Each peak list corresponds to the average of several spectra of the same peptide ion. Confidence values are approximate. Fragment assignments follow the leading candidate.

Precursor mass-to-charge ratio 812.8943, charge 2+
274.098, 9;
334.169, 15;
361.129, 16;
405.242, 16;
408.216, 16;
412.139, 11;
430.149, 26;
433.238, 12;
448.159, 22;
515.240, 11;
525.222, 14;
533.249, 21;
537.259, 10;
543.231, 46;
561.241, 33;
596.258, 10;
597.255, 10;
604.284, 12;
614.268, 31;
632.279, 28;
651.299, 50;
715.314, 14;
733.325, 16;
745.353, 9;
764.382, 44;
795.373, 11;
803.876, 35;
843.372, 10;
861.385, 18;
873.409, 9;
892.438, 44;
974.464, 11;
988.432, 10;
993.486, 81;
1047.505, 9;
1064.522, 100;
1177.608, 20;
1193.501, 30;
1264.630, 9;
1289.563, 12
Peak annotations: 408.216 -> y4, 537.259 -> y5, 651.299 -> y6, 764.382 -> y7, 892.438 -> y8, 993.486 -> y9, 1064.522 -> y10, 1177.608 -> y11, 1264.630 -> y12, 274.098 -> b3, 361.129 -> b4, 448.159 -> b5, 561.241 -> b6, 632.279 -> b7, 733.325 -> b8, 861.385 -> b9, 974.464 -> b10, 334.169 -> y3-NH3, 1047.505 -> y10-NH3, 430.149 -> b5-H2O, 543.231 -> b6-H2O, 614.268 -> b7-H2O, 715.314 -> b8-H2O, 843.372 -> b9-H2O, 533.249 -> a6, 604.284 -> a7, 803.876 -> p-H2O(2+)
Peptide matches:
#1 TGDSSIATQINEGGFK (99%)
Modified residues: none
Chemical formula: C68H109N19O27
Calculated mass: 1623.7740 Da
Intensity explained: 82%
Stretches of unproven order: T1-D3, G13-K16

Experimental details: The analysed material came from Zea mays. Acquired with CID fragmentation.